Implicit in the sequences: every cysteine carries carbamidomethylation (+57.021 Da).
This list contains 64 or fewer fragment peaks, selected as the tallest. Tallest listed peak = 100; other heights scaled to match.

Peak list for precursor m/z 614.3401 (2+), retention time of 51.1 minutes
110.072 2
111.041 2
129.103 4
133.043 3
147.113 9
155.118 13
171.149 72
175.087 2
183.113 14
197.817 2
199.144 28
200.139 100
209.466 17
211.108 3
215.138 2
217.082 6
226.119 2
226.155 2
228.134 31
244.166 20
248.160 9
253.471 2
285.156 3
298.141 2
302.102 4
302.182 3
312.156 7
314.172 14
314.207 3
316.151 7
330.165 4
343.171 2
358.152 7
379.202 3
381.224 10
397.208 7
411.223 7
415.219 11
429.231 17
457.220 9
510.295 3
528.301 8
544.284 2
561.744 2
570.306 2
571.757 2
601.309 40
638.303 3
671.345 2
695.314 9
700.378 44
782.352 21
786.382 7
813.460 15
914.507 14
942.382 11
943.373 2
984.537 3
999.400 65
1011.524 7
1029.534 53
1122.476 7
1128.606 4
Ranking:
#1 VVDTLVGYHPK (firm, 99%)
Modified residues: none; Matched intensity: 55%; Backbone bonds with an ion: 10 of 10; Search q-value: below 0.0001
Marked peaks:
110.072  imm. H
129.103  y1-H2O
147.113  y1
171.149  a2
199.144  b2
215.138  internal-TL
217.082  internal-DT
226.155  y2-H2O
244.166  y2
298.141  internal-VDT-H2O
312.156  internal-DTL-H2O
314.172  b3
314.207  internal-TLV
316.151  internal-VDT
330.165  internal-DTL
358.152  internal-GYH
381.224  y3
397.208  b4-H2O
415.219  b4
429.231  internal-VDTL
457.220  internal-VGYH
510.295  b5-H2O
528.301  b5
544.284  y4
601.309  y5
700.378  y6
813.460  y7
914.507  y8
1011.524  y9-H2O
1029.534  y9
1128.606  y10

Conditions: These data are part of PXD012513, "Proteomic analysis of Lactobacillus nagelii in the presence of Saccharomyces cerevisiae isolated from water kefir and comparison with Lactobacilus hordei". The sample: organism: Liquorilactobacillus hordei; strain: TMW 1.1822; material: whole culture cells; treatment: none (single culture); time: 10 hour; medium: water kefir medium. The peptides come from proteins digested with trypsin. Recorded with HCD fragmentation (instrument: Q Exactive HF).